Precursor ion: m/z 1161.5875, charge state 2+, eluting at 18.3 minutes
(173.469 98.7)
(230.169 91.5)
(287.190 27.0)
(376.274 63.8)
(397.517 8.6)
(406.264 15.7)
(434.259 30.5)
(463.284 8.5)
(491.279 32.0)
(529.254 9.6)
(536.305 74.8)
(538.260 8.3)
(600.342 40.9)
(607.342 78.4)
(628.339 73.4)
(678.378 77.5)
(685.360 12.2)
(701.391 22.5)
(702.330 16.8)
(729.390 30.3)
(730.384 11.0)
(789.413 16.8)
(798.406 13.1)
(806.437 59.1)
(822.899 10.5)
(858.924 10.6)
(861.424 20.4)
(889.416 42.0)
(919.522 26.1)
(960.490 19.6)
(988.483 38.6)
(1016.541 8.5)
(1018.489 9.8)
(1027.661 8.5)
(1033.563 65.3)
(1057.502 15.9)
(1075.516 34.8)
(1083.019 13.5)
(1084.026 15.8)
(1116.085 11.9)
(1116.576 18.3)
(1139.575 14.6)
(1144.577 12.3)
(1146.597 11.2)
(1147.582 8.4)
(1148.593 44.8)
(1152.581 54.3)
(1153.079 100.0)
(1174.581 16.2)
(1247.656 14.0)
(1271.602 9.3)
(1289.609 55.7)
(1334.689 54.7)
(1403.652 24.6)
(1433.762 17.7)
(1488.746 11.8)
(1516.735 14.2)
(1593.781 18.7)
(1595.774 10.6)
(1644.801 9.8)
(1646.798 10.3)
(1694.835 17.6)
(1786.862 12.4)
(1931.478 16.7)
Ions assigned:
ion	m/z
whole tag	230.17
b1	287.19
y1	376.27
a2	406.26
b2	434.26
a3	463.28
b3	491.28
b8-18^2	529.25
y2	536.31
b8^2	538.26
a4	600.34
y3	607.34
b4	628.34
y4	678.38
a5	701.39
b11^2	702.33
b5	729.39
y5-17	789.41
y5	806.44
b13^2	822.90
a6	861.42
b6	889.42
y6	919.52
a7	960.49
b7	988.48
y7-17	1016.54
y16^2	1018.49
y7	1033.56
b8-18	1057.50
b8	1075.52
y8	1148.59
parent-18^2	1152.58
parent-17^2	1153.08
b9	1174.58
y9	1247.66
b10-18	1271.60
b10	1289.61
y10	1334.69
b11	1403.65
y11	1433.76
a12	1488.75
b12	1516.74
y12	1593.78
b13	1644.80
y13	1694.84
b15	1786.86
Interpretation: [TMT6plex]-GFGHTC[Carbamidomethyl]VSVDNIQAAC[Carbamidomethyl]K[TMT6plex]
Certainty: 99%
Mods: a TMT 6/10/11-plex tag on the N-terminus, carbamidomethylation on C6, carbamidomethylation on C16 and a TMT 6/10/11-plex tag on K17; Chemical formula: C93[13C]8H162N26[15N]2O30S2; Calculated monoisotopic mass: 2321.1662 Da; Explained intensity: 83%; Bond coverage: 16 of 16; Species: Chaetomium thermophilum; Residues the ladder does not order: none

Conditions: Species: Thermochaetoides thermophila. Conditions of this sample: strain: CGMCC 3.17990; material: mycelium; medium: CCM medium; time: 3 days growth; temperature: 30, 50 and 55 °C mixed in one TMT set; fraction: 9. Digestion enzyme: trypsin. Instrument = Q Exactive Plus; fragmentation = HCD.